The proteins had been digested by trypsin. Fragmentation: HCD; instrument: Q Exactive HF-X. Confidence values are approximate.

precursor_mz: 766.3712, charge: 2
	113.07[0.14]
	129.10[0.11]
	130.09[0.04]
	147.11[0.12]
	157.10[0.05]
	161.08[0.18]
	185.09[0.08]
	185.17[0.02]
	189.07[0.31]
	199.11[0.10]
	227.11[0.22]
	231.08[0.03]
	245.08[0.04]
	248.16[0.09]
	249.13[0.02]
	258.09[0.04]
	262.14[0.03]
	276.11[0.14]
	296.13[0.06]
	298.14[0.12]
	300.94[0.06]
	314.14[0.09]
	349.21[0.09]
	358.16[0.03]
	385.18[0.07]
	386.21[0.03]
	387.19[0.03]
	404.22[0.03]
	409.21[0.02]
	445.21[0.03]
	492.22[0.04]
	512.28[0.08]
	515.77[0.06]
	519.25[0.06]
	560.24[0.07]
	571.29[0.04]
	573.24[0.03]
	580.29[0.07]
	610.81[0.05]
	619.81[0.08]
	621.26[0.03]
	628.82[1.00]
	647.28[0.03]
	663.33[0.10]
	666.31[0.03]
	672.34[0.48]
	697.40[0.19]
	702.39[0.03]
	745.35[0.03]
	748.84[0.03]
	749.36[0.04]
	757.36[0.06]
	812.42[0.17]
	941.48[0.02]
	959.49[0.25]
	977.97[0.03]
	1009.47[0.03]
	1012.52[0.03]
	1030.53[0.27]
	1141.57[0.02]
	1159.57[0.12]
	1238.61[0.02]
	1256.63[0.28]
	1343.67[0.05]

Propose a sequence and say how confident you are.
GMSPEAFDGKYTTK
Est. probability: 0.99

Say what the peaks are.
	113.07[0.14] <?>
	129.10[0.11] <y1-H2O>
	130.09[0.04] <y1-NH3>
	147.11[0.12] <y1>
	157.10[0.05] <int. SP-CO>
	161.08[0.18] <a2>
	185.09[0.08] <int. SP>
	185.17[0.02] <?>
	189.07[0.31] <b2>
	199.11[0.10] <int. PE-CO>
	227.11[0.22] <int. PE>
	231.08[0.03] <?>
	245.08[0.04] <?>
	248.16[0.09] <y2>
	249.13[0.02] <?>
	258.09[0.04] <b3-H2O>
	262.14[0.03] <?>
	276.11[0.14] <b3>
	296.13[0.06] <int. SPE-H2O>
	298.14[0.12] <int. PEA>
	300.94[0.06] <?>
	314.14[0.09] <int. SPE>
	349.21[0.09] <y3>
	358.16[0.03] <?>
	385.18[0.07] <int. SPEA>
	386.21[0.03] <?>
	387.19[0.03] <?>
	404.22[0.03] <?>
	409.21[0.02] <?>
	445.21[0.03] <int. PEAF>
	492.22[0.04] <?>
	512.28[0.08] <y4>
	515.77[0.06] <y9 2+>
	519.25[0.06] <?>
	560.24[0.07] <int. PEAFD>
	571.29[0.04] <y10-H2O 2+>
	573.24[0.03] <b6>
	580.29[0.07] <y10 2+>
	610.81[0.05] <?>
	619.81[0.08] <y11-H2O 2+>
	621.26[0.03] <?>
	628.82[1.00] <y11 2+>
	647.28[0.03] <?>
	663.33[0.10] <y12-H2O 2+>
	666.31[0.03] <?>
	672.34[0.48] <y12 2+>
	697.40[0.19] <y6>
	702.39[0.03] <?>
	745.35[0.03] <?>
	748.84[0.03] <?>
	749.36[0.04] <?>
	757.36[0.06] <precursor-H2O 2+>
	812.42[0.17] <y7>
	941.48[0.02] <y8-H2O>
	959.49[0.25] <y8>
	977.97[0.03] <?>
	1009.47[0.03] <?>
	1012.52[0.03] <y9-H2O>
	1030.53[0.27] <y9>
	1141.57[0.02] <y10-H2O>
	1159.57[0.12] <y10>
	1238.61[0.02] <y11-H2O>
	1256.63[0.28] <y11>
	1343.67[0.05] <y12>

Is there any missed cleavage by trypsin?
1 missed: after K10.

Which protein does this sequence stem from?
Peptidoglycan binding-like domain-containing protein (BN424_mp0034, A0A1Z5AWZ8, Carnobacterium maltaromaticum), residues 24 to 37.

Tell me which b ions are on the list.
b2, b3 and b6.